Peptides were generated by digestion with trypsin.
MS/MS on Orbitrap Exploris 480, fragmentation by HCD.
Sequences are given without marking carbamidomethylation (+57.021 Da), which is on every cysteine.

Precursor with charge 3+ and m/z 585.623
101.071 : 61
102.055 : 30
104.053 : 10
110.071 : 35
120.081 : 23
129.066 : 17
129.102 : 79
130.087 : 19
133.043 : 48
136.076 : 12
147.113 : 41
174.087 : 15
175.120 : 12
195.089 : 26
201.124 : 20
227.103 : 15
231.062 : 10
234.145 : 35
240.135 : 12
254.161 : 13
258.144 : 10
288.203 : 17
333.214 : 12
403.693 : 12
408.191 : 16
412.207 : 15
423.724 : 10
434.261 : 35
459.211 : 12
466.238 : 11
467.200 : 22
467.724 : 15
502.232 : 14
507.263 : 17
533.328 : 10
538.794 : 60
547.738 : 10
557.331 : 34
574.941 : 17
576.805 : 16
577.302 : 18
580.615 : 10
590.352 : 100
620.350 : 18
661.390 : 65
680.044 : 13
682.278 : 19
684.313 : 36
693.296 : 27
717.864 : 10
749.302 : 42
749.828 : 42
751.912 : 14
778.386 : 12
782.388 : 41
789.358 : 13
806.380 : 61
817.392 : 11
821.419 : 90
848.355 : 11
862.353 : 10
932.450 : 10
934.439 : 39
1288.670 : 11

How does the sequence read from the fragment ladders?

With a charge of 3+, the precursor at m/z 585.623 amounts to 1753.847 Da as a neutral molecule.

From a start of water plus a proton (19.018), the y ions read from the C-terminal end:
y1 147.113: +128.095 = K
y2 234.145: +87.032 = S
y3 333.214: +99.069 = V
y4 434.261: +101.047 = T
y5 533.328: +99.067 = V
y6 590.352: +57.024 = G
y7 661.390: +71.038 = A
y8 821.419: +160.029 = C(+57.02)
The gap from the last y ion to the whole peptide (MH+) is 933.44, which corresponds to a stretch that the mass alone does not identify

Starting from a proton (1.007), the b series reads from the N-terminus:
b ion 467.200: +466.193 = a stretch that the mass alone does not identify
b ion 693.296: +226.096 = possibly E + P
b ion 806.380: +113.084 = L/I
b ion 934.439: +128.059 = Q

Result: {466.193}{226.096}LQCAGVTVSK, incomplete where a mass is shown. L is written for L/I.

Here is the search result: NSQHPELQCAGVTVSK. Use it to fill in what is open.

- NSQH: calculated 466.192, observed 466.193
- PE: calculated 226.095, observed 226.096
The peptide's calculated mass is 1753.842 Da.

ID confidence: 99%
Annotated peaks: [(101.071, "imm. Q"), (102.055, "imm. E"), (110.071, "imm. H"), (129.066, "int(AG)"), (129.102, "y1-H2O"), (130.087, "y1-NH3"), (133.043, "imm. C(cam)"), (147.113, "y1"), (174.087, "a2"), (201.124, "int(VT)"), (227.103, "int(PE)"), (234.145, "y2"), (240.135, "int(GVT-H2O)"), (258.144, "int(GVT)"), (333.214, "y3"), (403.693, "b7++"), (434.261, "y4"), (459.211, "b8-NH3++"), (466.238, "y9-H2O++"), (467.200, "b4"), (467.724, "b8++"), (533.328, "y5"), (547.738, "b9++"), (590.352, "y6"), (661.390, "y7"), (693.296, "b6"), (778.386, "a7"), (789.358, "b7-NH3"), (806.380, "b7"), (821.419, "y8"), (932.450, "y9-NH3"), (934.439, "b8")]